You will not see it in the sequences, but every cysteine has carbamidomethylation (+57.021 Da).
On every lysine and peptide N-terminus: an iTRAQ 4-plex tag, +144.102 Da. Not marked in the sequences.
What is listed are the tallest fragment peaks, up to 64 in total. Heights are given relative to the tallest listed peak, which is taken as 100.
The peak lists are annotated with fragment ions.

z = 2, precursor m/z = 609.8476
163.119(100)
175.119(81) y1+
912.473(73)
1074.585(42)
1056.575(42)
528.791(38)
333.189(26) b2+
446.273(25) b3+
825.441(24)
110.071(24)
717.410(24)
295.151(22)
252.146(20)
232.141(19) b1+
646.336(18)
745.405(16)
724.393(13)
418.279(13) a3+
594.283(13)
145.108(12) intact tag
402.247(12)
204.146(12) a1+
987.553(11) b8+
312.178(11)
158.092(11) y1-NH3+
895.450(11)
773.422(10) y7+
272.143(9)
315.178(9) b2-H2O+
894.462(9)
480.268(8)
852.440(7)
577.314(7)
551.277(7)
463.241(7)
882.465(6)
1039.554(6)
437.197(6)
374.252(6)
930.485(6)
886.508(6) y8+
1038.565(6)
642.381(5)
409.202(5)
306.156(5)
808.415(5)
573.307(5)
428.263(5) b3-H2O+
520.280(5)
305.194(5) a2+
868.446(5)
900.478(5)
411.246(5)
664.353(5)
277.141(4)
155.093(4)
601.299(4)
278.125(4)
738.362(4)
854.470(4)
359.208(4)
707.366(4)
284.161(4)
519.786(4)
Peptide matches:
#1 STLSNQLVGR: 0.98
PTMs: only the fixed ones; Molecular formula: C48[13C]3H91N16[15N]O17; Matched intensity: 26%; From protein: GTPase Era, mitochondrial (Eral1, Q9ESC5); Observed mass: 1217.681 Da

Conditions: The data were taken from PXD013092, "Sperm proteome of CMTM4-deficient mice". Sample origin: Mus musculus. Experimental condition: material: sperm; itraq mix: Cmtm4 knockout and wild type. The proteins had been digested by trypsin. Instrument = Q Exactive.